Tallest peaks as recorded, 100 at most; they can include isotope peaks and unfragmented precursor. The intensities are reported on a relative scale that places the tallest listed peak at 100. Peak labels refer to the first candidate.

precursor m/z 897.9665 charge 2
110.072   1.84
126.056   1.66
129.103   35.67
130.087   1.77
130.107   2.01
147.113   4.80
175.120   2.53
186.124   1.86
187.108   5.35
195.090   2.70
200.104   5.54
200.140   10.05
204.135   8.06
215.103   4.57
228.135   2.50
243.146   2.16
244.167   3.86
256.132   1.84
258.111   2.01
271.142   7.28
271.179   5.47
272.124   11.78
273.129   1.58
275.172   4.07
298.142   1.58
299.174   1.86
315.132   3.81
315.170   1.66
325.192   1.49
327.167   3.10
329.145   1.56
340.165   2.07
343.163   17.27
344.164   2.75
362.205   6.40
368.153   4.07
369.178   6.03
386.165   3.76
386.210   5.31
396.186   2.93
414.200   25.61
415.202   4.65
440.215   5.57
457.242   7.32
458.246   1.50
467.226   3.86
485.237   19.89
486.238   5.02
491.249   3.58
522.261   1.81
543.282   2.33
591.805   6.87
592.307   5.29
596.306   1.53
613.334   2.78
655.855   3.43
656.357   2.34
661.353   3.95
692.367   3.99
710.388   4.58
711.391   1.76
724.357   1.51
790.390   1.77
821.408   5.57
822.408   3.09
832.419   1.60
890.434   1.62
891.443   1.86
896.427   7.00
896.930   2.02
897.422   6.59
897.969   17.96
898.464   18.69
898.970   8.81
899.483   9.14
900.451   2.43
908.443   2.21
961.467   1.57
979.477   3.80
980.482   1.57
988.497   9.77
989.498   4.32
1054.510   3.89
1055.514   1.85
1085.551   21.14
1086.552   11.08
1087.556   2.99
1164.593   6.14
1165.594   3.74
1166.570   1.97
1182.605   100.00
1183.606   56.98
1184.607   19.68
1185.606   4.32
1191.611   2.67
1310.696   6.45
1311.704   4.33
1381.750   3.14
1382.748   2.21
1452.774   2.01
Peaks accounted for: no assignments
Suggested sequence: no confident match

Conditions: Protease for the digest: trypsin. Note that fragmentation was by HCD.